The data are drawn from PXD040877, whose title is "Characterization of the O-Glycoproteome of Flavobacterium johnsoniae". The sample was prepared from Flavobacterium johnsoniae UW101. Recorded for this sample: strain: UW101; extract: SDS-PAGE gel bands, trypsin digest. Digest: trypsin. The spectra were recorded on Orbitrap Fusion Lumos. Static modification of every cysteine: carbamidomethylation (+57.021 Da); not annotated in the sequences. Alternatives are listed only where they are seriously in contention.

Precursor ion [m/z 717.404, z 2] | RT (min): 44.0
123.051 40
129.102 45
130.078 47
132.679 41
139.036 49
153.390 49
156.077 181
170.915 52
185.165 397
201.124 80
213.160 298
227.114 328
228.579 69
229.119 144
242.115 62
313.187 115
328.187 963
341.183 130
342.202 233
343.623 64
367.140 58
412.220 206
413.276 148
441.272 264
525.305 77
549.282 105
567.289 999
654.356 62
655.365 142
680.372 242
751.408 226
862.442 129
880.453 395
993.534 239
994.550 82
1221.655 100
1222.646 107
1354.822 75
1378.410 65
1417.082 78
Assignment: VLDLIEALPSGVAH (prob. 0.99)
Mods: none; Explained intensity: 82%; Bond coverage: 9 of 13; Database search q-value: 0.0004; Source protein: Uncharacterized protein (Fjoh_2067, A5FI73); Organism: Flavobacterium johnsoniae; Residues the ladder does not order: V1-L2, P9-V12
Marked peaks: 156.077 = y1, 185.165 = a2, 201.124 = internal LD-CO, 213.160 = b2, 227.114 = y2, 229.119 = internal LD, 242.115 = internal PSG, 328.187 = b3, 341.183 = internal PSGV, 342.202 = internal LDL, 412.220 = internal PSGVA, 413.276 = a4, 441.272 = b4, 549.282 = y6-H2O, 567.289 = y6, 680.372 = y7, 751.408 = y8, 862.442 = y9-H2O, 880.453 = y9, 993.534 = y10, 1221.655 = y12